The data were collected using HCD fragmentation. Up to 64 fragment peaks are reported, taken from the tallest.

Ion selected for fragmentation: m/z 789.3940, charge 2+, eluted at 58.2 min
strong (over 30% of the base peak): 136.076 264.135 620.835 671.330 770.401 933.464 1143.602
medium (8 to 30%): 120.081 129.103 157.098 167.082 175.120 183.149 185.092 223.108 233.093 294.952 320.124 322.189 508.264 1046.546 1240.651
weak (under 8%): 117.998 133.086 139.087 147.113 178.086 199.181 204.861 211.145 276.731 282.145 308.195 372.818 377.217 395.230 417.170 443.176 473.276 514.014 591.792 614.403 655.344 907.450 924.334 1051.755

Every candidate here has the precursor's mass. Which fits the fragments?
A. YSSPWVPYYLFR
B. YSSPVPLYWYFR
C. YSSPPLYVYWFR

C
b and y ions matched to peaks: 5 for A, 7 for B and 11 for C.

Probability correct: 99%
Interpreted peaks: 175.120 y1 | 322.189 y2 | 508.264 y3 | 671.330 y4 | 770.401 y5 | 933.464 y6 | 1046.546 y7 | 1143.602 y8 | 1240.651 y9 | 620.835 y9^2 | 907.450 b8 | 655.344 y10-H2O^2 | 233.093 b2-H2O | 320.124 b3-H2O | 223.108 a2 | 157.098 SP-CO internal | 167.082 SP-H2O internal | 183.149 PL-CO internal | 185.092 SP internal | 211.145 PL internal | 264.135 SPP-H2O internal | 282.145 SPP internal | 308.195 PPL internal | 395.230 SPPL internal | 473.276 PLYV internal | 120.081 imm(F) | 136.076 imm(Y)